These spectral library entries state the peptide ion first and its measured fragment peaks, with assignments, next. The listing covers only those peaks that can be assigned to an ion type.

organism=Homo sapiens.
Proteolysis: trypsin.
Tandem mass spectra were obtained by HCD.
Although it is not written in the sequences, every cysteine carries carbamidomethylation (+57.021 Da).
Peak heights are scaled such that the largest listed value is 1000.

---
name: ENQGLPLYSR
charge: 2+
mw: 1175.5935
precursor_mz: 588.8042
mz: [136.076, 158.092, 175.119, 183.149, 186.087, 211.144, 226.082, 227.066, 243.109, 244.092, 245.124, 262.150, 299.170, 318.179, 354.140, 374.205, 408.186, 411.161, 412.144, 425.213, 458.252, 538.294, 618.323, 635.350, 805.455]
rel_int: [165, 24, 135, 48, 45, 53, 169, 37, 56, 55, 22, 46, 30, 59, 103, 29, 36, 151, 34, 95, 23, 43, 59, 1000, 288]
label: ["imm. Y", "y1-NH3", "y1", "internal-LP-CO", "internal-QG", "internal-LP", "b2-H2O", "b2-NH3", "internal-NQ", "b2", "y2-NH3", "y2", "internal-QGL", "y5++", "b3-H2O", "internal-PLY", "y3-NH3", "b4-H2O", "b4-NH3", "y3", "y8-H2O++", "y4", "y5-NH3", "y5", "y7"]
Estimated confidence: 99%

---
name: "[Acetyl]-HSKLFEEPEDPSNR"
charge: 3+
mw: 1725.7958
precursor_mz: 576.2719
mz: [175.119, 199.107, 227.102, 277.117, 289.162, 342.131, 376.196, 377.193, 395.202, 407.686, 473.246, 508.287, 588.273, 655.356, 699.311, 717.313, 784.398, 814.365, 895.424, 913.435, 943.412]
rel_int: [227, 114, 141, 123, 44, 228, 50, 70, 150, 518, 1000, 478, 282, 290, 47, 170, 313, 594, 52, 338, 49]
label: ["y1", "internal-EP-CO", "internal-EP", "internal-FE", "y2", "internal-PED", "y3", "b3-H2O", "b3", "y7++", "y4", "b4", "y5", "b5", "y6-H2O", "y6", "b6", "y7", "b7-H2O", "b7", "y8"]
Estimated confidence: 98%